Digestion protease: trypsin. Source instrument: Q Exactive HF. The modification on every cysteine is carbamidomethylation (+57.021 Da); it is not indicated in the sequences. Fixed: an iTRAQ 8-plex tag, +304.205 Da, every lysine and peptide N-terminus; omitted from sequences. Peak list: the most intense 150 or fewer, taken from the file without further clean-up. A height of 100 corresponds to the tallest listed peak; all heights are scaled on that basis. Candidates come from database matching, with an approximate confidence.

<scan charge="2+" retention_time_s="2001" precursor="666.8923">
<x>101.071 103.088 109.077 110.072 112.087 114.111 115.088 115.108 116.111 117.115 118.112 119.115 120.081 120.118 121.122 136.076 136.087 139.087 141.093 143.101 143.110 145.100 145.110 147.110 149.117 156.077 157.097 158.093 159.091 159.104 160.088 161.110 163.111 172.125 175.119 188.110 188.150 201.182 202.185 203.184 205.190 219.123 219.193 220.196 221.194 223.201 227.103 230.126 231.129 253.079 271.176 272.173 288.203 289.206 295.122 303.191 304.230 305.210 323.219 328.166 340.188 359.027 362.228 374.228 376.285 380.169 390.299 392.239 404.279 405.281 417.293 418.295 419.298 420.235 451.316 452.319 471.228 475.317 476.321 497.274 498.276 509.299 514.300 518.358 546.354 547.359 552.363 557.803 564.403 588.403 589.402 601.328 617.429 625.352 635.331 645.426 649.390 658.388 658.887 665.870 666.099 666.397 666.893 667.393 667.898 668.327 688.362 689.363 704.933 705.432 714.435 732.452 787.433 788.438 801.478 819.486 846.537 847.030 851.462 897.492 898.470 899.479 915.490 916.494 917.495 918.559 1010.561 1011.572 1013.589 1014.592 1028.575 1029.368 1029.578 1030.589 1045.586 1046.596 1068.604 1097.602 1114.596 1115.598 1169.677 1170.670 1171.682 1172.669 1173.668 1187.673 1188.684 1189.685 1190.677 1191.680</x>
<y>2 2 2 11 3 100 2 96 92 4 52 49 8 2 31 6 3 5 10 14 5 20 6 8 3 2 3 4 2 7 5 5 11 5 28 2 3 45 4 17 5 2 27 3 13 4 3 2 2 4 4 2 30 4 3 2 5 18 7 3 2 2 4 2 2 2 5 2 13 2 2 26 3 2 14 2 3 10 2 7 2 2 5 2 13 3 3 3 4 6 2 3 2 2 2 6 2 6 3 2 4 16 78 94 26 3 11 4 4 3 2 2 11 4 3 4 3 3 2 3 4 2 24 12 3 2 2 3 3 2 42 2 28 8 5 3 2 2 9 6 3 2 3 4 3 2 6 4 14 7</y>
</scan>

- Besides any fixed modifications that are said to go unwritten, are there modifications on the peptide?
  None to report.

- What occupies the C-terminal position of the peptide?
  R, arginine.

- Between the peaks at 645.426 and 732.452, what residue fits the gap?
  The gap equals 87.026 and corresponds to serine (S), which has a residue mass of 87.032.

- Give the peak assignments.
  175.119  y1
288.203  y2
514.300  y4
601.328  y5
688.362  y6
787.433  y7
915.490  y8
418.295  b1
546.354  b2
645.426  b3
732.452  b4
819.486  b5
1045.586  b7
158.093  y1-NH3
271.176  y2-NH3
497.274  y4-NH3
897.492  y8-H2O
898.470  y8-NH3
714.435  b4-H2O
801.478  b5-H2O
1028.575  b7-NH3
390.299  a1
518.358  a2
617.429  a3
658.388  parent-NH3++
666.893  parent++
340.188  int. PEL
101.071  immonium Q
112.087  immonium R-NH3
114.111  reporter ion
115.108  reporter ion
116.111  reporter ion
117.115  reporter ion
118.112  reporter ion
119.115  reporter ion
120.118  reporter ion
121.122  reporter ion
289.206  y2 M+1
419.298  b1 M+1
498.276  y4-NH3 M+1
547.359  b2 M+1
658.887  parent-NH3++ M+1
667.393  parent++ M+1
667.898  parent++ M+2
689.363  y6 M+1
788.438  y7 M+1
899.479  y8-NH3 M+1
916.494  y8 M+1
917.495  y8 M+2
1029.578  b7-NH3 M+1
1030.589  b7-NH3 M+2
1046.596  b7 M+1

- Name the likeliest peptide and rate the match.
  LQVSSPELR
Reliability: confident

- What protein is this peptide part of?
  Coatomer subunit epsilon (C7M84_001390, A0A423TTZ4), residues 31 to 39.

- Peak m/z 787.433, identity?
  The annotation at m/z 787.433 is y7, which stands for the last 7 residues (VSSPELR), charge 1+.

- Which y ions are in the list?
  y1, y2, y4, y5, y6, y7 and y8.